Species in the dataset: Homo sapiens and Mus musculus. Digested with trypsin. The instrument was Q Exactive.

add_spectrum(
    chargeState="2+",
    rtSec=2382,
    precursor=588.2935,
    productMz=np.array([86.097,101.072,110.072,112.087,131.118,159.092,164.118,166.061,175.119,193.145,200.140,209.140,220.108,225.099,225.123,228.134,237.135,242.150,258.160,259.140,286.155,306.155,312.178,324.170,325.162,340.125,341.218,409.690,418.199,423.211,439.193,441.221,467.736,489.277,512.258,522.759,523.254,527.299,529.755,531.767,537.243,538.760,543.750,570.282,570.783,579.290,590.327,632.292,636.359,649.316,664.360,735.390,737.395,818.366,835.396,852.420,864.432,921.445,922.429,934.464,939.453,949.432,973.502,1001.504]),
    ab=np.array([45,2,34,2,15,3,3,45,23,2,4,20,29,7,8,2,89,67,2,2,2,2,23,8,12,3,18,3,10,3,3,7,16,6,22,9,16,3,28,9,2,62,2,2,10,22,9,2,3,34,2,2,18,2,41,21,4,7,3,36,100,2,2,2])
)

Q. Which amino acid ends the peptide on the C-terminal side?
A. R = arginine.

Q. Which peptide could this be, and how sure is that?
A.
- VHSDFTAAATR [0.99]

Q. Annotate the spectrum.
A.
ion	m/z
H immonium	110.072
R-NH3 immonium	112.087
y(1)	175.119
a(2)	209.140
internal-HS	225.099
b(2)	237.135
y(2)-NH3	259.140
b(3)-H2O	306.155
b(3)	324.170
internal-HSD	340.125
y(8)-NH3^2	418.199
b(4)	439.193
y(5)	489.277
y(10)-H2O^2	529.755
y(10)^2	538.760
parent-H2O^2	579.290
y(6)	590.327
y(7)	737.395
y(8)-NH3	835.396
y(8)	852.420
y(9)-H2O	921.445
y(9)-NH3	922.429
y(9)	939.453
Looks chimeric with: IQVWHAEHR/2 at m/z 588.31, with b(2) 242.150, y(2) 312.178, b(3) 341.218, y(3) 441.221, y(4) 512.258, b(4) 527.299, y(5) 649.316, b(5) 664.360, b(6) 735.390, b(7) 864.432, y(7) 934.464